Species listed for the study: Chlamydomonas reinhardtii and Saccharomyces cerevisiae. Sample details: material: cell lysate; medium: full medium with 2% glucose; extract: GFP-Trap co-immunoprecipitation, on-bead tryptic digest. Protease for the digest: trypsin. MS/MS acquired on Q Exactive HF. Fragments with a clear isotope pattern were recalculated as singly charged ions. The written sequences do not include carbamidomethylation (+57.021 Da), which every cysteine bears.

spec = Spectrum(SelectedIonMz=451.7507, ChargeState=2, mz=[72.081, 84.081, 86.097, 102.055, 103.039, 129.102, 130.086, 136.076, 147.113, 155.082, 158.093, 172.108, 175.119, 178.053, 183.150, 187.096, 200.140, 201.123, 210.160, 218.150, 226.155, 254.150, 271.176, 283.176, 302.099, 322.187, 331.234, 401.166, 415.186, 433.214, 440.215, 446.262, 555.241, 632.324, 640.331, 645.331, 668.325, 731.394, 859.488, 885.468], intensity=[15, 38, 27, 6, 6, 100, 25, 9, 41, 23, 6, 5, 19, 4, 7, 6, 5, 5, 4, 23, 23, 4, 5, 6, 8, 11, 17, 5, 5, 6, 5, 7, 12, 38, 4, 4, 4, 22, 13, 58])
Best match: (+43.01)-KVGEDIAK, 90%
PTMs: carbamylation on the N-terminus
Chemical formula: C38H67N11O14
Calculated monoisotopic mass: 901.4869 Da
Mass error: -0.1 ppm
Explained intensity: 66%
Backbone bonds with an ion: 6 of 7
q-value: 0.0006
Precursor neutral mass: 901.487 Da
Identified fragments:
m/z 147.113: y1 +K
m/z 218.150: y2 +A
m/z 331.234: y3 +I
m/z 446.262: y4 +D
m/z 632.324: y6 +GE
m/z 731.394: y7 +V
m/z 172.108: b1 +(+43.01)-K
m/z 271.176: b2 +V
m/z 129.102: y1-H2O
m/z 130.086: y1-NH3
m/z 200.140: y2-H2O
m/z 201.123: y2-NH3
m/z 254.150: b2-NH3
m/z 440.215: b4-NH3
m/z 555.241: b5-NH3
m/z 668.325: b6-NH3
m/z 302.099: internal GED
m/z 401.166: internal VGED
m/z 72.081: Imm-V
m/z 84.081: Imm-K-NH3
m/z 86.097: Imm-L/I
m/z 102.055: Imm-E